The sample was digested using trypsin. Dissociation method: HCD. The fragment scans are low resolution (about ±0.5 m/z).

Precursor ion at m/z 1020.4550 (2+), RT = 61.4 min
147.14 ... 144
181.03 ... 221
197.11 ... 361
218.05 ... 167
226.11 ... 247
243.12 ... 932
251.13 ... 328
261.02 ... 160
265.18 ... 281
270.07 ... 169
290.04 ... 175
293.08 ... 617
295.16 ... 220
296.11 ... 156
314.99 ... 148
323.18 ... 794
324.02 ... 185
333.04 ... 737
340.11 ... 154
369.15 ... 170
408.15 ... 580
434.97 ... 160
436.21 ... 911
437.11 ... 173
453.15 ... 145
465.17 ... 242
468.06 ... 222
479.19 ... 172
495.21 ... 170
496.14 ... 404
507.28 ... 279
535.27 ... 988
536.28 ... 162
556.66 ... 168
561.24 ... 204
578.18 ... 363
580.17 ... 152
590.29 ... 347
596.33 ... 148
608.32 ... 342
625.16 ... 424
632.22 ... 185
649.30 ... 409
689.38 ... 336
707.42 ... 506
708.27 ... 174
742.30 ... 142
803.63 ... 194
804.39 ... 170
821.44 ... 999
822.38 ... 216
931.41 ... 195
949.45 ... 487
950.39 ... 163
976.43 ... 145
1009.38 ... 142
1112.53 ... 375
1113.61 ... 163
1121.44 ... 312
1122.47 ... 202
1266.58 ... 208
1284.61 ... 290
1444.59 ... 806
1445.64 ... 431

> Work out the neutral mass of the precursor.
Neutral mass = 2 × (m/z − 1.00728) = 2038.895 Da.

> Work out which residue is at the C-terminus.
It is leucine or isoleucine (L/I).

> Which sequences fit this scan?
* ATPPQIVNGDQYC[Carbamidomethyl]GDYEL [almost certain]

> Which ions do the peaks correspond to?
- y2-18, 243.12
- y2, 261.02
- b3, 270.07
- b5, 495.21
- y5-18, 578.18
- b6-18, 590.29
- y5, 596.33
- b6, 608.32
- b7-18, 689.38
- b7, 707.42
- b7 M+1, 708.27
- b8, 821.44
- b8 M+1, 822.38
- b10-17, 976.43
- b11, 1121.44
- b11 M+1, 1122.47
- b12-18, 1266.58
- b12, 1284.61
- b13, 1444.59
- b13 M+1, 1445.64

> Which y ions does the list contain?
y2 and y5.